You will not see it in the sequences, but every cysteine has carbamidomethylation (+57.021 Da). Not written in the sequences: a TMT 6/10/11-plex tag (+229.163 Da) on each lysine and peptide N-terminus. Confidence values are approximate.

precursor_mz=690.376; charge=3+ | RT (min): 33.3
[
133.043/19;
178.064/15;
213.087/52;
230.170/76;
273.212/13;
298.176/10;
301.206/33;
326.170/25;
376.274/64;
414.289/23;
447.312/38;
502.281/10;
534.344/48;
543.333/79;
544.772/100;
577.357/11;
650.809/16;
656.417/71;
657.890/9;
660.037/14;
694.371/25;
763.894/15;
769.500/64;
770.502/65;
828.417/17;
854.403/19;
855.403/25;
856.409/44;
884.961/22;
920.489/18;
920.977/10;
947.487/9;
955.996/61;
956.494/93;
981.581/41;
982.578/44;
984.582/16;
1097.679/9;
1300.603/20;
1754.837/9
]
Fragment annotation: none made
Call: no reliable match
Measured neutral mass: 2068.106 Da

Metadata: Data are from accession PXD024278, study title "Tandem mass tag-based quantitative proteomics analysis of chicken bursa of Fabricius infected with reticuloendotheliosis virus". The sample analysed here came from Gallus gallus. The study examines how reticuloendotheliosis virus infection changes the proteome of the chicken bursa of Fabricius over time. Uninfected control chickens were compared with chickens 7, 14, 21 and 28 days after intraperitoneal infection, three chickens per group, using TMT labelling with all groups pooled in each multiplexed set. Conditions of this sample: strain: specific-pathogen-free chicken; material: bursa of Fabricius; fraction: 5. The peptides come from proteins digested with trypsin. Run on Q Exactive Plus, fragmented with HCD.